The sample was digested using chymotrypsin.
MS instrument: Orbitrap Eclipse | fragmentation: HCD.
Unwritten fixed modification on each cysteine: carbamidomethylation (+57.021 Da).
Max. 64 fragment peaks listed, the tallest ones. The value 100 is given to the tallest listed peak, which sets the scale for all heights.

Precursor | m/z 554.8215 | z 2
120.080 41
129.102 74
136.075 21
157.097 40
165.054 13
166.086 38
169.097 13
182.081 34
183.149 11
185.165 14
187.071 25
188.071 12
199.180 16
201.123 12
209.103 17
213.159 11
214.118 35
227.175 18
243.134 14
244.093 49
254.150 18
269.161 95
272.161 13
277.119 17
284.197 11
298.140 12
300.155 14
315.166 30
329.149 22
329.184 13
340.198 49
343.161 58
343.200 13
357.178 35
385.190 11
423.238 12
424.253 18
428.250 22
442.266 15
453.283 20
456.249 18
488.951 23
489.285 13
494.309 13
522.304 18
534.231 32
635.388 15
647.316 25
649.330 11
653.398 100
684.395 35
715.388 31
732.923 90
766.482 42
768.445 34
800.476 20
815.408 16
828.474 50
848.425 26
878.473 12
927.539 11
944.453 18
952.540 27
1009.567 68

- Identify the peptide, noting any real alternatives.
  VGGEIVTIAHL (almost certain, 99%)

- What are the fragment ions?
  a2 (129.102) | b2 (157.097) | b3 (214.118) | int. GGE (244.093) | y2 (269.161) | int. GEI (300.155) | a4 (315.166) | y3 (340.198) | b4 (343.161) | int. GGEI (357.178) | int. TIAH (423.238) | a5 (428.250) | y4 (453.283) | b5 (456.249) | y6-H2O (635.388) | y6 (653.398) | y7 (766.482) | y9 (952.540) | y10 (1009.567)

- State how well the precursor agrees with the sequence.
  We calculate m/z 554.8217, so the error is -0.3 ppm.

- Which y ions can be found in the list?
  y2, y3, y4, y6, y7, y9 and y10.

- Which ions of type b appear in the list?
  b2, b3, b4 and b5.